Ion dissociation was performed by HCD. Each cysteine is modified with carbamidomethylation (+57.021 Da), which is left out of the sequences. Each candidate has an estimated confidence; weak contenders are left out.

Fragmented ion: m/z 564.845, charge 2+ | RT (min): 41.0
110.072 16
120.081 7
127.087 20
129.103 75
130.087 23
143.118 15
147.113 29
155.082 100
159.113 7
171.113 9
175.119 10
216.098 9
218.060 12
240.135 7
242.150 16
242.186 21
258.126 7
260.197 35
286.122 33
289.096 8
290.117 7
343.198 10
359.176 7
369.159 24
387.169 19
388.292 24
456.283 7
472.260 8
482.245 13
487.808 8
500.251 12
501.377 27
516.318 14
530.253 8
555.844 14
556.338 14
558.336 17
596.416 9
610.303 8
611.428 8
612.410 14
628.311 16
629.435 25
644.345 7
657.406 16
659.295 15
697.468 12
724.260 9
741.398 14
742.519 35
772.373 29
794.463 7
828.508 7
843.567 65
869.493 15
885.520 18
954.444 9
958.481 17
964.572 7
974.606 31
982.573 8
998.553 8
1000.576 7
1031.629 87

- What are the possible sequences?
  1. PGMTLQLKLK (0.99)

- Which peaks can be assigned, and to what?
  a(2) at 127.087, y(1)-18 at 129.103, y(1)-17 at 130.087, y(1) at 147.113, b(2) at 155.082, int LQ at 242.150, y(2)-18 at 242.186, a(3) at 258.126, y(2) at 260.197, b(3) at 286.122, int GMT at 290.117, int TLQ at 343.198, a(4) at 359.176, b(4)-18 at 369.159, b(4) at 387.169, y(3) at 388.292, int TLQL at 456.283, a(5) at 472.260, b(5)-18 at 482.245, y(8)^2+ at 487.808, b(5) at 500.251, y(4) at 501.377, y(9)^2+ at 516.318, p-18^2+ at 555.844, b(6)-18 at 610.303, y(5)-17 at 612.410, b(6) at 628.311, y(5) at 629.435, b(7) at 741.398, y(6) at 742.519, y(7) at 843.567, b(8) at 869.493, b(9)-18 at 964.572, y(8) at 974.606, b(9) at 982.573, y(9) at 1031.629

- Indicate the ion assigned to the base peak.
  The peak at m/z 155.082 is b(2): the first 2 residues (PG), charge 1+.

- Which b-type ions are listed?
  b2, b3, b4, b5, b6, b7, b8 and b9.